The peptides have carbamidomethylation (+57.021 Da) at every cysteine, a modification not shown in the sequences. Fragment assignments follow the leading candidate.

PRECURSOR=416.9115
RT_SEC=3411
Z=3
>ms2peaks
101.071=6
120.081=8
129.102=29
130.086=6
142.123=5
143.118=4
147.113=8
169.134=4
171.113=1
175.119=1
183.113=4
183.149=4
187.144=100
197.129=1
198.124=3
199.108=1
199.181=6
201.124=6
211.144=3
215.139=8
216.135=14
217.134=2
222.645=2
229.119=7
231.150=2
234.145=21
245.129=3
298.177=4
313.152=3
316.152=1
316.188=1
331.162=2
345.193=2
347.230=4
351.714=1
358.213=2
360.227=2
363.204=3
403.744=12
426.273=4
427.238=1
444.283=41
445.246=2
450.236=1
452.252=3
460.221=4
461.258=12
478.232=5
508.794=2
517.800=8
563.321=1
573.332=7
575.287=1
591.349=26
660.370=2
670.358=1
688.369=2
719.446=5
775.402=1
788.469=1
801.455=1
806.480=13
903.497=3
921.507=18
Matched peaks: 147.11: y1 +K, 234.15: y2 +S, 347.23: y3 +L, 444.28: y4 +P, 222.65: y4++, 591.35: y5 +F, 719.45: y6 +K, 360.23: y6++, 806.48: y7 +S, 403.74: y7++, 921.51: y8 +D, 461.26: y8++, 517.80: y9++ +I, 215.14: b2 +TI, 129.10: y1-H2O, 130.09: y1-NH3, 216.14: y2-H2O, 426.27: y4-H2O, 351.71: y6-NH3++, 788.47: y7-H2O, 903.50: y8-H2O, 452.25: y8-H2O++, 508.79: y9-H2O++, 197.13: b2-H2O, 187.14: a2, 183.11: internal LS-H2O, 183.15: internal PL-CO, 201.12: internal LS, 211.14: internal PL, 217.13: internal FP-CO, 229.12: internal ID, 245.13: internal FP, 298.18: internal PLS, 313.15: internal DSK-H2O, 316.15: internal IDS, 331.16: internal DSK, 345.19: internal SKF-H2O, 358.21: internal FPL, 363.20: internal SKF, 445.25: internal FPLS, 478.23: internal DSKF, 120.08: imm(F)
ID: TIIDSKFPLSK, 0.99
Chemical formula: C58H97N13O17 | Calculated monoisotopic mass: 1247.7125 Da | Precursor error: +0.1 ppm | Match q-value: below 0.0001 | Observed mass: 1247.713 Da

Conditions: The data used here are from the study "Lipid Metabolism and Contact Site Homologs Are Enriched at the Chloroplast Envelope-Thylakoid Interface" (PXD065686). This sample is of Lathyrus oleraceus origin. Sample details: material: chloroplast membrane fraction; extract: sucrose gradient membrane fraction, in-gel tryptic digest. Enzymatic digestion was performed using trypsin. Acquired on Orbitrap Eclipse.